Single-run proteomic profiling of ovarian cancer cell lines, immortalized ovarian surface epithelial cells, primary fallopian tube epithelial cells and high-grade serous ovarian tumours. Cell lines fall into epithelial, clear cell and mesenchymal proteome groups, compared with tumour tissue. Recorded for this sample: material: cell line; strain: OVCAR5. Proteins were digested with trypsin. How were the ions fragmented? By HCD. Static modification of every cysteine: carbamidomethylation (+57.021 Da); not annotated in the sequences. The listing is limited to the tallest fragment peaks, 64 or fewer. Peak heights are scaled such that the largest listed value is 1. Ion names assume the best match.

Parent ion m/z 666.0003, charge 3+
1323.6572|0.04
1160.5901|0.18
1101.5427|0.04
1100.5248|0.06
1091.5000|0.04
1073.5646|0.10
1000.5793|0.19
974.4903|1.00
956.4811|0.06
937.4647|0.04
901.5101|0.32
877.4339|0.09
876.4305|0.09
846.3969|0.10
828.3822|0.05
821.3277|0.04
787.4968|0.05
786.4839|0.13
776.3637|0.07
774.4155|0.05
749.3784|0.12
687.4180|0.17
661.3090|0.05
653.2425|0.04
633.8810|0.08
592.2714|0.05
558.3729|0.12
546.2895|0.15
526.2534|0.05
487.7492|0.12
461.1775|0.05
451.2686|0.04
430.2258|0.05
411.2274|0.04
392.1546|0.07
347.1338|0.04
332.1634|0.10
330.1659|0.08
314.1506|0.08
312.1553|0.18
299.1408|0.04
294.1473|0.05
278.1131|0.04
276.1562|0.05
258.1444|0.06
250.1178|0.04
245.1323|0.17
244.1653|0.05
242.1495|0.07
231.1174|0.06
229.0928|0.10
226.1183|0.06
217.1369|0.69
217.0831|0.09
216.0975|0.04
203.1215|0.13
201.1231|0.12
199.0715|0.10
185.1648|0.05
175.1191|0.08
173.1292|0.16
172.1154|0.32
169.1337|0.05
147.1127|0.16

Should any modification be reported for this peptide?
No, none to report.

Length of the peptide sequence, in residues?
The peptide is 17 residues long.

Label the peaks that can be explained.
m/z 147.1127: y1
m/z 173.1292: int. LS-CO
m/z 201.1231: int. LS
m/z 216.0975: int. QS
m/z 217.1369: a2
m/z 226.1183: int. PQ
m/z 229.0928: int. NN
m/z 245.1323: b2
m/z 250.1178: int. NY-CO
m/z 258.1444: y2-H2O
m/z 276.1562: y2
m/z 278.1131: int. NY
m/z 314.1506: b3-H2O
m/z 332.1634: b3
m/z 392.1546: int. NNY
m/z 487.7492: y8²⁺
m/z 749.3784: y6
m/z 876.4305: y15²⁺
m/z 877.4339: y7
m/z 956.4811: y8-H2O
m/z 974.4903: y8
m/z 1073.5646: y9
m/z 1101.5427: b10-H2O
m/z 1160.5901: y10
m/z 1323.6572: y11

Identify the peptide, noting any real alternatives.
MLSLNNYSVPQSTREEK, 99%

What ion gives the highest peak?
The ion observed at m/z 974.4903 is y8. It represents the last 8 residues (PQSTREEK), charge 1+.

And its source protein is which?
Protein mono-ADP-ribosyltransferase PARP9 (PARP9, Q8IXQ6), residues 489 to 505.

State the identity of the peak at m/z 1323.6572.
The identity of the m/z 1323.6572 peak is y11: the last 11 residues (YSVPQSTREEK), charge 1+.

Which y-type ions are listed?
y1, y2, y6, y7, y8, y9, y10, y11 and y15.